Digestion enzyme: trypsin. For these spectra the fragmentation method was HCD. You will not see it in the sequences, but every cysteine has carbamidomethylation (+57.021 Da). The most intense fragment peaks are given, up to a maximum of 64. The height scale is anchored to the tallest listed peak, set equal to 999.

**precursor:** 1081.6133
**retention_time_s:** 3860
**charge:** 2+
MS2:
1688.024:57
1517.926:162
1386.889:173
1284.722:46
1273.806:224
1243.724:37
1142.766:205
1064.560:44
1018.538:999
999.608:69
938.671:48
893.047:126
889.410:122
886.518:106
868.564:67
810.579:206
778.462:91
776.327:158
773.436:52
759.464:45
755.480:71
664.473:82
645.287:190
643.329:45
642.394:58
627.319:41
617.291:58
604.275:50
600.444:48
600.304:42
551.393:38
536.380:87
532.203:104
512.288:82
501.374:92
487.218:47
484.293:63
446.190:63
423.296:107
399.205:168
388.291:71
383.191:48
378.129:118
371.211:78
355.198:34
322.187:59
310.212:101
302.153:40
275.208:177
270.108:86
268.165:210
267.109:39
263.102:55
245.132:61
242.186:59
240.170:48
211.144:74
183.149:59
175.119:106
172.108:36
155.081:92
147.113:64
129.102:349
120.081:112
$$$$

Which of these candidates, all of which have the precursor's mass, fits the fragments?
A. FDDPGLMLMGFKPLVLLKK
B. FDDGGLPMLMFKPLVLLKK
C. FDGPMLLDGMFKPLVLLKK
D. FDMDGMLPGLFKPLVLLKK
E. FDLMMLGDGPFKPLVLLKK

Choose A, FDDPGLMLMGFKPLVLLKK. Matched b and y fragment ions: 20 for A, 10 for B, 10 for C, 8 for D and 8 for E.

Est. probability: 0.99
Annotated peaks: 147.113 = y1 | 275.208 = y2 | 388.291 = y3 | 501.374 = y4 | 600.444 = y5 | 810.579 = y7 | 938.671 = y8 | 1142.766 = y10 | 1273.806 = y11 | 1386.889 = y12 | 1517.926 = y13 | 759.464 = y13++ | 1688.024 = y15 | 893.047 = y16++ | 263.102 = b2 | 378.129 = b3 | 532.203 = b5 | 645.287 = b6 | 776.327 = b7 | 889.410 = b8 | 129.102 = y1-H2O | 617.291 = a6 | 268.165 = int PGL | 270.108 = int DPG | 302.153 = int GLM | 310.212 = int PLV | 383.191 = int DPGL | 399.205 = int PGLM | 423.296 = int PLVL | 512.288 = int PGLML | 536.380 = int PLVLL | 643.329 = int PGLMLM | 664.473 = int PLVLLK | 120.081 = immonium F